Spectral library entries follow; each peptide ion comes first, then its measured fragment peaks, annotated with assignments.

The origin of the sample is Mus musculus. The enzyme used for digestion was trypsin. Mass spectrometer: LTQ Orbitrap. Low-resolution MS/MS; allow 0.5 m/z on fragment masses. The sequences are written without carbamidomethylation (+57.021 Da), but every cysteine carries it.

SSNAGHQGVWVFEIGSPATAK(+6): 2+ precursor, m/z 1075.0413
(493.27; 8) [y5]
(553.99; 14) [b6]
(580.37; 8) [y6]
(604.90; 5)
(634.11; 6)
(636.30; 8)
(637.34; 14) [y7]
(664.32; 6) [b7-H2O]
(682.47; 7) [b7]
(732.30; 7) [y8-H2O]
(739.28; 5) [b8]
(750.33; 12) [y8]
(782.64; 7)
(793.37; 6)
(838.43; 20) [b9]
(867.10; 12) [y16(2+)]
(879.35; 8) [y9]
(895.47; 9) [y17(2+)]
(930.72; 11)
(931.74; 11)
(980.57; 5)
(988.18; 17) [y19(2+)]
(1002.57; 11)
(1003.63; 17)
(1008.76; 7)
(1013.77; 10)
(1024.37; 14) [b10]
(1025.43; 7) [b10+i]
(1026.28; 29) [y10]
(1027.39; 14) [y10+i]
(1030.85; 11)
(1031.59; 63) [y20(2+)]
(1032.60; 23)
(1039.25; 10)
(1048.48; 6)
(1049.10; 13)
(1056.88; 23)
(1057.66; 100)
(1058.49; 37)
(1060.06; 6)
(1106.45; 5) [b11-NH3]
(1123.47; 23) [b11]
(1124.50; 9) [b11+i]
(1125.59; 15) [y11]
(1126.55; 5) [y11+i]
(1270.54; 10) [b12]
(1271.49; 10) [b12+i]
(1311.56; 33) [y12]
(1312.60; 16) [y12+i]
(1399.64; 16) [b13]
(1400.68; 12) [b13+i]
(1410.44; 5)
(1467.56; 17) [y14]
(1468.54; 13) [y14+i]
(1512.64; 27) [b14]
(1513.72; 20) [b14+i]
(1578.74; 7) [y15-NH3]
(1579.97; 8)
(1595.87; 6) [y15]
(1596.77; 9)
(1638.77; 18) [b16-H2O]
(1639.50; 5) [b16-NH3]
(1656.77; 13) [b16]
(1657.63; 5) [b16+i]
How sure: secure